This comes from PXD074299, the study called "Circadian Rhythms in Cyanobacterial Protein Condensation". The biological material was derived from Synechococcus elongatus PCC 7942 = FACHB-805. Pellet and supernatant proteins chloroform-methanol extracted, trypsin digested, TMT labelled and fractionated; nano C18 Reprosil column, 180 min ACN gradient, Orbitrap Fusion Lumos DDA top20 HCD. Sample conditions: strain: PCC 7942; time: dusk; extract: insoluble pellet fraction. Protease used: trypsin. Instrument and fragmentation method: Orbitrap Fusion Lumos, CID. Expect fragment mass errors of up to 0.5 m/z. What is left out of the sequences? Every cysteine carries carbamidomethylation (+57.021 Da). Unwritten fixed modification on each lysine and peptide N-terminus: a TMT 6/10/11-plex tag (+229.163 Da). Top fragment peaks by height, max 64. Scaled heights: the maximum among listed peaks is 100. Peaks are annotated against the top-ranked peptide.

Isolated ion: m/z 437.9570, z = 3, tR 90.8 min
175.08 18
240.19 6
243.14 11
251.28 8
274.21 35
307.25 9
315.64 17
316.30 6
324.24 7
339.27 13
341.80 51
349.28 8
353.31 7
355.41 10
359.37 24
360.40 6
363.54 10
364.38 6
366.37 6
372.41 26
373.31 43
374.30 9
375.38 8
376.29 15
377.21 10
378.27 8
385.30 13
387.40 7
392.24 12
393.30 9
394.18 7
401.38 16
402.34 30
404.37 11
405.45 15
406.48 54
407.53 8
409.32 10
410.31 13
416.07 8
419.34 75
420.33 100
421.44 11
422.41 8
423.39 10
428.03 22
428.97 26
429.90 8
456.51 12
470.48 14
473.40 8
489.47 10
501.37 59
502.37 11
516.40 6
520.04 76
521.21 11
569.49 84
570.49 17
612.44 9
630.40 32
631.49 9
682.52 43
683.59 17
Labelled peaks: y1 +R 175.08, y2 +V 274.21, y3 +V 373.31, y4 +Q 501.37, y4²⁺ 251.28, y5 +E 630.40, y5²⁺ 315.64, y6²⁺ +L 372.41, y7²⁺ +L 428.97, b4 682.52, b4²⁺ 341.80, b5²⁺ +E 406.48, b6²⁺ +Q 470.48, b7²⁺ +V 520.04, b3 or b8²⁺ 569.49, y3 isotope 374.30, y4 isotope 502.37, y5 isotope 631.49, b4 isotope 683.59
Interpretation: LLLLEQVVR [99%]
PTMs: only the fixed ones
Formula: C58[13C]4H111N14[15N]O15
Calculated mass: 1310.8489 Da
Share of listed intensity explained: 50%
Stretches of unproven order: L1-L2